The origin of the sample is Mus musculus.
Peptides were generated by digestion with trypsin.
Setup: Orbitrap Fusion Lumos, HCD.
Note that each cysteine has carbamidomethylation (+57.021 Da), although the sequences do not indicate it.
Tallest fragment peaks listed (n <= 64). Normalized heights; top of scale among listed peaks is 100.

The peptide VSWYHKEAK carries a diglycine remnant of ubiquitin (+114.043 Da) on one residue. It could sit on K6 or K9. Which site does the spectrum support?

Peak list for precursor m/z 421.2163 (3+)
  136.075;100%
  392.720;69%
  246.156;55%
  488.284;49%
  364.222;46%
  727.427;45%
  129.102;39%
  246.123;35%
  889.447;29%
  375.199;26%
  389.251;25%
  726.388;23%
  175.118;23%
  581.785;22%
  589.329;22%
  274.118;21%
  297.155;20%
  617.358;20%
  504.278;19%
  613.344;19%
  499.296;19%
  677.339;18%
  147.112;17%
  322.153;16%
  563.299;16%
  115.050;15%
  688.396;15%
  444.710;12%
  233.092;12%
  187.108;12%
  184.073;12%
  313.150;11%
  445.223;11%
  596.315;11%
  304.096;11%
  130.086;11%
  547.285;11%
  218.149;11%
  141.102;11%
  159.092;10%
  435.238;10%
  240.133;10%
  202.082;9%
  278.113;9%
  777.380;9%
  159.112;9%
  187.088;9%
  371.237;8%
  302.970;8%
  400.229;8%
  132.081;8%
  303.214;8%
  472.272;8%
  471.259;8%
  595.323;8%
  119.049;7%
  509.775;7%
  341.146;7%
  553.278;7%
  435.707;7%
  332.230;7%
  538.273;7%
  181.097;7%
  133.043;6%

The site that agrees with y1 at 147.112 and y2 at 218.149 is K6 and not K9. Assigned site K6: VSWYHK(+114.04)EAK.

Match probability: 0.99
Peak annotations:
129.102 y1-H2O
130.086 y1-NH3
136.075 Imm-Y
147.112 y1
159.092 Imm-W
159.112 a2
187.108 b2
218.149 y2
297.155 y6^3+
538.273 y7^2+
581.785 y8^2+
589.329 y4
726.388 y5
889.447 y6